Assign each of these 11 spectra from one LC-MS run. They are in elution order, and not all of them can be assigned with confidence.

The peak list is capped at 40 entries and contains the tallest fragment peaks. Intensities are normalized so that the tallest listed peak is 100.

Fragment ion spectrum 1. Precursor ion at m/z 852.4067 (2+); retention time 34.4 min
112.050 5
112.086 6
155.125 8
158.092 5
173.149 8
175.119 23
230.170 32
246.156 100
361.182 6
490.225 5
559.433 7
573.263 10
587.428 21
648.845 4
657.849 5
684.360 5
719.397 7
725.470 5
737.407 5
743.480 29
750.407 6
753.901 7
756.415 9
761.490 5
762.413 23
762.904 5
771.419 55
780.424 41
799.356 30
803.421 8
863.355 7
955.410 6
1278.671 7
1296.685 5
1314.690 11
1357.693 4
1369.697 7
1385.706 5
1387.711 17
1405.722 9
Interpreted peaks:
m/z 112.086: Imm-R-NH3
m/z 158.092: y1-NH3
m/z 175.119: y1
m/z 230.170: tag ion
m/z 246.156: y2
m/z 361.182: y3
m/z 490.225: y4
m/z 559.433: a1
m/z 573.263: y5-CH4SO
m/z 587.428: b1
m/z 743.480: b3-H3PO4
m/z 799.356: y7-CH4SO
m/z 803.421: precursor-H3PO4(2+)
m/z 863.355: y7
Proposed peptide: (tmt)-K(tmt)SS(ph)PEM(ox)EDAR
Certainty: 85%
Other possibilities: (tmt)-K(tmt)S(ph)SPEM(ox)EDAR (confidence 15%)
Positional isomers that this scan does not fully resolve.

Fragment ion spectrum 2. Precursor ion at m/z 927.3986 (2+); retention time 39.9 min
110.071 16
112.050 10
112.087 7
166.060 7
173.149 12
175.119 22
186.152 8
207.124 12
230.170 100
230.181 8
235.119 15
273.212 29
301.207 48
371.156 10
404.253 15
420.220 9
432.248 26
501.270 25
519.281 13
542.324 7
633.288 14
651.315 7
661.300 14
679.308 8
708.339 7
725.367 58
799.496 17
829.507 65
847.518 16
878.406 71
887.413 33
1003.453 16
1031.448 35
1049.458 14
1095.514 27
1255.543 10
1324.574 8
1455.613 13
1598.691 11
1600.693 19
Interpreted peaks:
m/z 110.071: Imm-H
m/z 112.087: Imm-R-NH3
m/z 175.119: y1
m/z 207.124: PH-CO internal
m/z 230.170: tag ion
m/z 235.119: PH internal
m/z 273.212: a1
m/z 301.207: b1
m/z 371.156: PSGE internal
m/z 404.253: a2
m/z 420.220: y4
m/z 432.248: b2
m/z 501.270: b3-H3PO4
m/z 633.288: b10-H3PO4(2+)
m/z 661.300: b4-H3PO4
m/z 708.339: y7-NH3
m/z 725.367: y7
m/z 878.406: precursor-H3PO4(2+)
m/z 1031.448: b8-H3PO4
m/z 1095.514: y11
m/z 1255.543: y12
m/z 1324.574: y13-H3PO4
m/z 1455.613: y14-H3PO4
Proposed peptide: (tmt)-AMS(ph)C(cam)PSGEPHASTGR
Certainty: 85%
Other possibilities: (tmt)-AMSC(cam)PS(ph)GEPHASTGR (confidence 10%)
Positional isomers that this scan does not fully resolve.

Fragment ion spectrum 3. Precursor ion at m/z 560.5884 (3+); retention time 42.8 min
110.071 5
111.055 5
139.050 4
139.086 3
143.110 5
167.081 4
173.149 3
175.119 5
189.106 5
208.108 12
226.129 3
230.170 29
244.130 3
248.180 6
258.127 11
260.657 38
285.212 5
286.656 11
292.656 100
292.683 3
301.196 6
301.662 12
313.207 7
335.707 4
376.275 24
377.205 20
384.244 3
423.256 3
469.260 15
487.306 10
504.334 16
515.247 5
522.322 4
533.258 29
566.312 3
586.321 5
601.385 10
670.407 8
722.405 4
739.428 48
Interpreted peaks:
m/z 230.170: tag ion
m/z 292.683: y3-NH3(2+)
m/z 301.196: y3(2+)
m/z 335.707: y4-H3PO4(2+)
m/z 376.275: y1
m/z 377.205: b1
m/z 487.306: y2-NH3
m/z 504.334: y2
m/z 533.258: b3-H3PO4
m/z 601.385: y3
m/z 670.407: y4-H3PO4
Proposed peptide: (tmt)-M(ox)SS(ph)PPSS(ph)PQK(tmt)
Certainty: 75%
Other possibilities: (tmt)-M(ox)S(ph)SPPSS(ph)PQK(tmt) (confidence 10%); (tmt)-M(ox)SSPPS(ph)S(ph)PQK(tmt) (confidence 5%)
Positional isomers that this scan does not fully resolve.

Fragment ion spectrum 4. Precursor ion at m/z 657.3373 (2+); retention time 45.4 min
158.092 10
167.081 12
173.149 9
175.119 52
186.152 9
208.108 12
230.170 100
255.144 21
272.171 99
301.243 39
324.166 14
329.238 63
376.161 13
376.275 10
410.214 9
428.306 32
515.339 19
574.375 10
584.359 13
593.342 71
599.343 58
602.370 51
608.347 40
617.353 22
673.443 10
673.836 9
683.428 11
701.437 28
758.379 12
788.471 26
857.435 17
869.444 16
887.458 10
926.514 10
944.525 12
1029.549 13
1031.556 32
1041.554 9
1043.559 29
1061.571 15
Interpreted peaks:
m/z 158.092: y1-NH3
m/z 175.119: y1
m/z 230.170: tag ion
m/z 255.144: y2-NH3
m/z 272.171: y2
m/z 301.243: a1
m/z 329.238: b1
m/z 428.306: b2
m/z 515.339: b3
m/z 574.375: a4
m/z 584.359: b4-H2O
m/z 602.370: b4
m/z 608.347: precursor-H3PO4(2+)
m/z 673.443: a5
m/z 683.428: b5-H2O
m/z 701.437: b5
m/z 788.471: b6
m/z 887.458: y9-H3PO4
m/z 944.525: b8-H3PO4
Proposed peptide: (tmt)-VVSSVSSS(ph)PR
Certainty: 90%
Other possibilities: (tmt)-VVSSVSS(ph)SPR (confidence 5%)
Positional isomers that this scan does not fully resolve.

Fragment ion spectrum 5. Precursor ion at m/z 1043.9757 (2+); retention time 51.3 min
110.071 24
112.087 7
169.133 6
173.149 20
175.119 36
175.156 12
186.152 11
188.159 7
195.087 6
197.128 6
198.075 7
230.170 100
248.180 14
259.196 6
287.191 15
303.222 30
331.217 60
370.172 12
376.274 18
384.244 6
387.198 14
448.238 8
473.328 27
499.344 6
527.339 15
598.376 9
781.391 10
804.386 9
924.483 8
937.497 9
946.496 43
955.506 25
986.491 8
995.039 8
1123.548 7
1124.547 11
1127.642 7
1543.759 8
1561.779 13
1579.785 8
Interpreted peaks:
m/z 110.071: Imm-H
m/z 112.087: Imm-R-NH3
m/z 175.119: y1
m/z 230.170: tag ion
m/z 303.222: a1
m/z 331.217: b1
m/z 370.172: y3-NH3
m/z 387.198: y3
m/z 499.344: a3
m/z 527.339: b3
m/z 598.376: b4
m/z 804.386: y8
m/z 986.491: y10-H3PO4
m/z 1123.548: y11-H3PO4
Proposed peptide: (tmt)-TPVAS(ph)THS(ph)ISSAATPDR
Certainty: 50%
Other possibilities: (tmt)-TPVAST(ph)HS(ph)ISSAATPDR (confidence 15%); (tmt)-TPVAS(ph)THSISSAAT(ph)PDR (confidence 10%); (tmt)-TPVAST(ph)HSISSAAT(ph)PDR (confidence 5%); other (confidence 20%)
Positional isomers that this scan does not fully resolve.

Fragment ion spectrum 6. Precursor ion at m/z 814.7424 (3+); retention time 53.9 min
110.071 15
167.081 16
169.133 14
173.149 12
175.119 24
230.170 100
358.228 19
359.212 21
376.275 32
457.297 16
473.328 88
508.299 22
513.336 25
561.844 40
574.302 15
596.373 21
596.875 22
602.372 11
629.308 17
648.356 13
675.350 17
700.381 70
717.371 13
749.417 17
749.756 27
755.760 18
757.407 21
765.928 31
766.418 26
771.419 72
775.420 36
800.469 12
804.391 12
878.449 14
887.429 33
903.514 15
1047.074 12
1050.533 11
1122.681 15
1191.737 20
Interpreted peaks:
m/z 230.170: tag ion
m/z 359.212: b1
m/z 376.275: y1
m/z 473.328: y2
m/z 513.336: y7(2+)
m/z 574.302: b3
m/z 596.373: y9-H3PO4(2+)
m/z 596.875: y9-H3PO4(2+) 13C
m/z 675.350: b4
m/z 804.391: b5
m/z 887.429: b6-H3PO4
m/z 1191.737: y9-H3PO4
Proposed peptide: (tmt)-ETNTET(ph)PAPS(ph)PTVVRPK(tmt)
Certainty: 98%
Other possibilities: -

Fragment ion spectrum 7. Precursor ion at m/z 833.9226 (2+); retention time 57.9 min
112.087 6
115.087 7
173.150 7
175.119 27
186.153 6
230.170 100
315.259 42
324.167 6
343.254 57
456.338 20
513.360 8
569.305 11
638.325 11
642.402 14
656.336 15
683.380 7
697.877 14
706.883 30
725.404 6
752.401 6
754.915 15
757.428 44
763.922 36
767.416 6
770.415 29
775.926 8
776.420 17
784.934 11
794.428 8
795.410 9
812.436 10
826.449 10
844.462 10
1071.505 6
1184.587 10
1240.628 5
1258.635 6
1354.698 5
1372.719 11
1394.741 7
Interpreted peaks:
m/z 112.087: Imm-R-NH3
m/z 175.119: y1
m/z 230.170: tag ion
m/z 315.259: a1
m/z 343.254: b1
m/z 456.338: b2
m/z 513.360: b3
m/z 642.402: b4
m/z 697.877: b11-H3PO4(2+)
m/z 725.404: y6-H3PO4
m/z 757.428: b5
m/z 784.934: precursor-H3PO4(2+)
m/z 812.436: y7-H3PO4
m/z 826.449: b6-H2O
m/z 844.462: b6
m/z 1394.741: b11-H3PO4
Proposed peptide: (tmt)-IIGEDSPS(ph)RLDR
Certainty: 95%
Other possibilities: (tmt)-IIGEDS(ph)PSRLDR (confidence 5%)
Positional isomers that this scan does not fully resolve.

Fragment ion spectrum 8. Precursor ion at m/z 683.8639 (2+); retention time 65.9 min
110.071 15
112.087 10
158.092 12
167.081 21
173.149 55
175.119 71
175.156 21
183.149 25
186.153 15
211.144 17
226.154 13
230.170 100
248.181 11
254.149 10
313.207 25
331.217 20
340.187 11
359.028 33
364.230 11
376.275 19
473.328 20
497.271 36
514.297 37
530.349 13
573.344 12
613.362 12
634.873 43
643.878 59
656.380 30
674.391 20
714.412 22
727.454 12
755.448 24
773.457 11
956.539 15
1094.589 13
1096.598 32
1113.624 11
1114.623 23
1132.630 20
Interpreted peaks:
m/z 112.087: Imm-R-NH3
m/z 158.092: y1-NH3
m/z 175.119: y1
m/z 230.170: tag ion
m/z 331.217: b1
m/z 340.187: PLE internal
m/z 497.271: y4-NH3
m/z 514.297: y4
m/z 573.344: b3
m/z 613.362: y5
m/z 634.873: precursor-H3PO4(2+)
m/z 656.380: b4-H3PO4
m/z 755.448: b5-H3PO4
Proposed peptide: (tmt)-TLET(ph)VPLER
Certainty: 55%
Other possibilities: (tmt)-T(ph)LETVPLER (confidence 45%)
Positional isomers that this scan does not fully resolve.

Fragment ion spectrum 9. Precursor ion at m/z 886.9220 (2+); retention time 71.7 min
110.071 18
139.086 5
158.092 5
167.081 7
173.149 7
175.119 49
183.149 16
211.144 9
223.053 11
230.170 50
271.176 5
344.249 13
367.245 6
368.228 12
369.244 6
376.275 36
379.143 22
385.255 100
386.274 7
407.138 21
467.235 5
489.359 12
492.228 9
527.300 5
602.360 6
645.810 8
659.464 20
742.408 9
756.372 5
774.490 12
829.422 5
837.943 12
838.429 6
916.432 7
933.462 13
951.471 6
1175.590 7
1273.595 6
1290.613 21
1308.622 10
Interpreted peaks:
m/z 158.092: y1-NH3
m/z 175.119: y1
m/z 183.149: PL-CO internal
m/z 211.144: PL internal
m/z 230.170: tag ion
m/z 271.176: y2-NH3
m/z 367.245: y3-H2O
m/z 368.228: y3-NH3
m/z 385.255: y3
m/z 386.274: b1
m/z 467.235: b6-H3PO4(2+)
m/z 602.360: b3-H3PO4
m/z 645.810: b9-H3PO4(2+)
m/z 742.408: y6
m/z 837.943: precursor-H3PO4(2+)
m/z 933.462: b6-H3PO4
m/z 1175.590: b8-H3PO4
m/z 1290.613: b9-H3PO4
Proposed peptide: (tmt)-RFS(ph)SEDLEDPLR
Certainty: 70%
Other possibilities: (tmt)-RFSS(ph)EDLEDPLR (confidence 30%)
Positional isomers that this scan does not fully resolve.

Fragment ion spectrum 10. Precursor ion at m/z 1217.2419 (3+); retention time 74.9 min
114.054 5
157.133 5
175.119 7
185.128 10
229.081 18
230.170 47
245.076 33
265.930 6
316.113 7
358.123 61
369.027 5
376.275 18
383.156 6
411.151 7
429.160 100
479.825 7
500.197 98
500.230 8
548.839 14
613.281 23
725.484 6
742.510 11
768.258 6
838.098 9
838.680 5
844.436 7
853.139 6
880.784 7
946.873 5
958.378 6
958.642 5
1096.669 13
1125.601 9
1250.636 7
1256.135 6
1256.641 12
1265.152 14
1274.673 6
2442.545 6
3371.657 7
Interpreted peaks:
m/z 114.054: b1
m/z 157.133: AL-CO internal
m/z 185.128: AL internal
m/z 229.081: b2
m/z 230.170: tag ion
m/z 245.076: DE internal
m/z 316.113: DEA internal
m/z 358.123: b3
m/z 376.275: y1
m/z 411.151: b4-H2O
m/z 429.160: b4
m/z 500.197: b5
m/z 548.839: y8(2+)
m/z 613.281: b6
m/z 725.484: y4-NH3
m/z 742.510: y4
m/z 1096.669: y8
Proposed peptide: (ac)-ADEAALALQPGGS(ph)PSAAGADREAASS(ph)PAGEPLRK(tmt)
Certainty: 35%
Other possibilities: (ac)-ADEAALALQPGGSPSAAGADREAAS(ph)S(ph)PAGEPLRK(tmt) (confidence 25%); (ac)-ADEAALALQPGGSPS(ph)AAGADREAASS(ph)PAGEPLRK(tmt) (confidence 10%); (ac)-ADEAALALQPGGS(ph)PS(ph)AAGADREAASSPAGEPLRK(tmt) (confidence 10%); other (confidence 20%)
Positional isomers that this scan does not fully resolve.

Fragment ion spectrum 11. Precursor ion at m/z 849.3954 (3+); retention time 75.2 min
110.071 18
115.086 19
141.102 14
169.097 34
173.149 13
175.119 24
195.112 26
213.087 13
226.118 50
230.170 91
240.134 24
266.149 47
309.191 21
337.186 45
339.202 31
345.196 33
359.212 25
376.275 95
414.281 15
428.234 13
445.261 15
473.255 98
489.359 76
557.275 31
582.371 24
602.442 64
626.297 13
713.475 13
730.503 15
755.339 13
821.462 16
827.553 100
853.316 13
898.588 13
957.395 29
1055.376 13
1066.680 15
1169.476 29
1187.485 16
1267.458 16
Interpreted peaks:
m/z 141.102: PA-CO internal
m/z 169.097: PA internal
m/z 195.112: PP internal
m/z 226.118: PQ internal
m/z 230.170: tag ion
m/z 240.134: PAA internal
m/z 266.149: PPA internal
m/z 337.186: PPAA internal
m/z 339.202: PQL internal
m/z 359.212: b1
m/z 376.275: y1
m/z 414.281: y5(2+)
m/z 428.234: b2-H3PO4
m/z 489.359: y2
m/z 557.275: b3-H3PO4
m/z 582.371: y9(2+)
m/z 602.442: y3
m/z 713.475: y4-NH3
m/z 730.503: y4
m/z 827.553: y5
m/z 853.316: b5-H3PO4
m/z 898.588: y6
m/z 1055.376: b7-H3PO4
m/z 1066.680: y8
Proposed peptide: (tmt)-ES(ph)ES(ph)ESDETPPAAPQLIK(tmt)
Certainty: 65%
Other possibilities: (tmt)-ES(ph)ESES(ph)DETPPAAPQLIK(tmt) (confidence 15%); (tmt)-ES(ph)ESESDET(ph)PPAAPQLIK(tmt) (confidence 10%)
Positional isomers that this scan does not fully resolve.

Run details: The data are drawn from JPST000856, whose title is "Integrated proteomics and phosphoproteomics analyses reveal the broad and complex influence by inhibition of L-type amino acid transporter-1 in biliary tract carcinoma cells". Species: Homo sapiens. The sample: strain: HuCCT1; material: biliary tract cancer cells; extract: IMAC phosphopeptide enrichment. The digestion used trypsin. These spectra were measured on Q Exactive.